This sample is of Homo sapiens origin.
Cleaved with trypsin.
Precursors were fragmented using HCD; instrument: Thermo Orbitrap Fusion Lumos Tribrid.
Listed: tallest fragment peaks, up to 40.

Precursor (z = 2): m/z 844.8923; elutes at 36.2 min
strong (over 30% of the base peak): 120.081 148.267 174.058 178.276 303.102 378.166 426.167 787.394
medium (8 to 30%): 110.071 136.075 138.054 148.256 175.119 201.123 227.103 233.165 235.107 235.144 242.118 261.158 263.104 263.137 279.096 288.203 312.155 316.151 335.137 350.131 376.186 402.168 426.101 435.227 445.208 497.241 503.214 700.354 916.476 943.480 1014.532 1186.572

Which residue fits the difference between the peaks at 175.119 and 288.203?
The interval measures 113.084 and matches leucine or isoleucine (L/I), residue mass 113.084.

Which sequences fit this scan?
(ac)-MEVTGDAGVPESGEIR
Conf.: very high

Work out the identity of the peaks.
y_7 787.394 | b_2 303.102 | b_1 174.058 | y_9 943.480 | b_3 402.168 | y_12 1186.572 | y_10 1014.532 | y_1 175.119 | b_4 503.214 | y_2 288.203 | y_8-NH3^2 435.227

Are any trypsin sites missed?
No missed cleavages.

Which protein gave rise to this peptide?
DNA fragmentation factor subunit alpha (DFFA, O00273), residues 1 to 16.